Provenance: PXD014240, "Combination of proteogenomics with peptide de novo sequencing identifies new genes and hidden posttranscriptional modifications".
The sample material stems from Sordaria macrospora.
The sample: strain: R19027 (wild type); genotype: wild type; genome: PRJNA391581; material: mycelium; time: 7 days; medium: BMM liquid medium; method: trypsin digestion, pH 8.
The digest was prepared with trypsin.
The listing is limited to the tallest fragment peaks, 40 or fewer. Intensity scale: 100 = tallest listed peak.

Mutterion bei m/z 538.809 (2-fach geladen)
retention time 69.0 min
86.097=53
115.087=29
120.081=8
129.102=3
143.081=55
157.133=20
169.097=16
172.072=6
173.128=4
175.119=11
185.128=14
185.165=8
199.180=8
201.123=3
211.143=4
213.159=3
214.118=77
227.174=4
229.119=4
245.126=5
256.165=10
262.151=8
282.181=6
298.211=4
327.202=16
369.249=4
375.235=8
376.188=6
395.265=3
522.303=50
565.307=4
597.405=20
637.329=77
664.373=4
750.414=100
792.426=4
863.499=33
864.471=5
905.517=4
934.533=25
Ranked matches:
* AAALLDFISR 99%
Chemical formula: C49H81N13O14 | Explained intensity: 88% | Bonds covered: 8 of 9 | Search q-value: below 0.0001 | Taxon: Sordaria macrospora | Neutral mass: 1075.603 Da | Stretches of unproven order: none
Peak labels: 86.097 imm(L/I) | 115.087 a2 | 120.081 imm(F) | 143.081 b2 | 157.133 int(AL-CO) | 173.128 int(IS-CO) | 175.119 y1 | 185.128 int(AL) | 199.180 int(LL-CO) | 201.123 int(IS) | 214.118 b3 | 227.174 int(LL) | 229.119 int(LD) | 245.126 y2-NH3 | 256.165 int(AAL) | 262.151 y2 | 298.211 int(ALL) | 327.202 b4 | 369.249 int(AALL) | 375.235 y3 | 376.188 int(LDF) | 522.303 y4 | 637.329 y5 | 750.414 y6 | 863.499 y7 | 934.533 y8